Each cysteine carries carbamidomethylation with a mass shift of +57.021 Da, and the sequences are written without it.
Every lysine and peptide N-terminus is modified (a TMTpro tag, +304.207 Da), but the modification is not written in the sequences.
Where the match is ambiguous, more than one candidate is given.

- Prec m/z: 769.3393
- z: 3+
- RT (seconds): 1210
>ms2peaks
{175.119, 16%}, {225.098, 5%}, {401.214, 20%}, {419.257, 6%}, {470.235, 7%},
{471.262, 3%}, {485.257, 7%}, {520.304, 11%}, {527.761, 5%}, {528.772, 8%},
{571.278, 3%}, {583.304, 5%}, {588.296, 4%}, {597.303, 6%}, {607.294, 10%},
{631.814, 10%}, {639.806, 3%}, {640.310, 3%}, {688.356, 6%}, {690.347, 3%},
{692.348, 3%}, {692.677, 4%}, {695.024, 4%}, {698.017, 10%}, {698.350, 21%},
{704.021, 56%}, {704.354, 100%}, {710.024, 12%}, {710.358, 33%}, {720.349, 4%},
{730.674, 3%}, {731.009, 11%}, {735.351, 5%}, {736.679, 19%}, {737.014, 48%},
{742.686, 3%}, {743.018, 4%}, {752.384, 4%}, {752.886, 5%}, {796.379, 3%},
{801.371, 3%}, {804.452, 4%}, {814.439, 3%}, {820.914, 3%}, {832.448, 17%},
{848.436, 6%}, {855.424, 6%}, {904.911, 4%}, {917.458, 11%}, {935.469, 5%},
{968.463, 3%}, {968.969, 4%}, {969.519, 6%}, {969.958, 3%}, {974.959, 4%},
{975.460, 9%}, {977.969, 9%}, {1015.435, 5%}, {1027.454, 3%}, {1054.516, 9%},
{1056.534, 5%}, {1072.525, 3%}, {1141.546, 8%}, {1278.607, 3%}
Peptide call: NTPSQHSHS(+79.97)IQHS(+79.97)PER (80%) or NTPSQHS(+79.97)HSIQHS(+79.97)PER (20%)
Protein's organism: Homo sapiens
Neutral mass: 2304.996 Da
Peak annotations (first sequence): precursor-H3PO4^3+ iso1 737.014 | y3 401.214 | precursor-H3PO4^3+ 736.679 | b5 832.448 | y1 175.119 | b2 520.304 | b9-H3PO4^2+ 631.814 | y5-H3PO4 607.294 | b7^2+ 528.772 | y4-H3PO4 470.235 | b6^2+ 485.257 | y7-H3PO4 848.436 | b1 419.257 | b8^2+ 597.303 | b10-H3PO4^2+ 688.356 | y6-H3PO4 735.351 | b11-H3PO4^2+ iso1 752.886 | y8-H3PO4 1015.435 | b7 1056.534 | b11-H3PO4^2+ 752.384 | b8-H2O^2+ 588.296 | a5 804.452 | b11^2+ 801.371 | b5-H2O 814.439 | b12-H3PO4^2+ 820.914

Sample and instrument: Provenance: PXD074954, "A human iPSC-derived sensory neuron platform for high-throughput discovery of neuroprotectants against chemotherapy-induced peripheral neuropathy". Sample origin: Homo sapiens. Experimental condition: run type: fraction series; extract: Fe-NTA phosphopeptide enrichment; fraction: 7. Protein digestion was performed with trypsin. The fragmentation method was HCD, and the measurements were made on Orbitrap Ascend.